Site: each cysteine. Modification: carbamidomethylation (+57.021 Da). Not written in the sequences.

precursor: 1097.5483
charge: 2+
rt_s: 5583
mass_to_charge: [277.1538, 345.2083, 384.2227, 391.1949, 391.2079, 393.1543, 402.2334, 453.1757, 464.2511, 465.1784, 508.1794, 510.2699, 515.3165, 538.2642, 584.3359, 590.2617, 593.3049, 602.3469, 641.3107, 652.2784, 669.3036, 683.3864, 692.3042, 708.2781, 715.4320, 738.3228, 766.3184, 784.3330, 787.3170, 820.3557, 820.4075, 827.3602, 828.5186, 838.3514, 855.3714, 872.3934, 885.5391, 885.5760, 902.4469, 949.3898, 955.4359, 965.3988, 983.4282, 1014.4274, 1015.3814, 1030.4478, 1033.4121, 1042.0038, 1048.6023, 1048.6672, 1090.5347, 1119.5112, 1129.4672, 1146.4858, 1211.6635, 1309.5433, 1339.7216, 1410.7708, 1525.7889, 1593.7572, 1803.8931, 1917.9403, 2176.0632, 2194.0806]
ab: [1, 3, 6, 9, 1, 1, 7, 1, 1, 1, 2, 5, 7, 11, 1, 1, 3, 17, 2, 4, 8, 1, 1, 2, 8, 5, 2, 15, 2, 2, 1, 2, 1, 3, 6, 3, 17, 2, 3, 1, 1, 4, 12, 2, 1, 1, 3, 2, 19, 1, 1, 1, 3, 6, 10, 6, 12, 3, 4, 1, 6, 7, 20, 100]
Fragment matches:
mz,ion
345.21,y3 +TPK
402.23,y4 +G
515.32,y5 +L
602.35,y6 +S
715.43,y7 +I
828.52,y8 +L
885.54,y9 +G
1048.60,y10 +Y
1211.66,y11 +Y
1339.72,y12 +Q
1410.77,y13 +A
1525.79,y14 +D
1803.89,y16 +FM
902.45,y16(2+)
1917.94,y17 +N
277.15,b2 +LY
391.19,b3 +N
538.26,b4 +F
669.30,b5 +M
784.33,b6 +D
855.37,b7 +A
983.43,b8 +Q
1146.49,b9 +Y
1309.54,b10 +Y
384.22,y4-H2O
584.34,y6-H2O
820.41,y15-NH3(2+)
652.28,b5-NH3
766.32,b6-H2O
838.35,b7-NH3
1129.47,b9-NH3
510.27,a4
641.31,a5
955.44,a8
2194.08,precursor
465.18,int(FMDA)
Peptide call: LYNFMDAQYYGLISLGTPK
Match probability: 0.99
Modified residues: none | Calculated monoisotopic mass: 2193.0816 Da | Mass error: +0.2 ppm | Share of listed intensity explained: 82% | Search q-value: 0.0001 | From protein: Peptidase A1 domain-containing protein (LOC118938828, A0A8C7PGZ0) | Residues: 75-93 | Neutral mass: 2193.082 Da | Order not shown by the fragments: L1-Y2, T17-K19

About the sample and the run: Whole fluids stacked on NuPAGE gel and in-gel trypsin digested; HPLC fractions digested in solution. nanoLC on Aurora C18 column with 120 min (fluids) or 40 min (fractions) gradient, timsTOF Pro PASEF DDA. The sample was digested using trypsin. Instrument of acquisition: timsTOF Pro.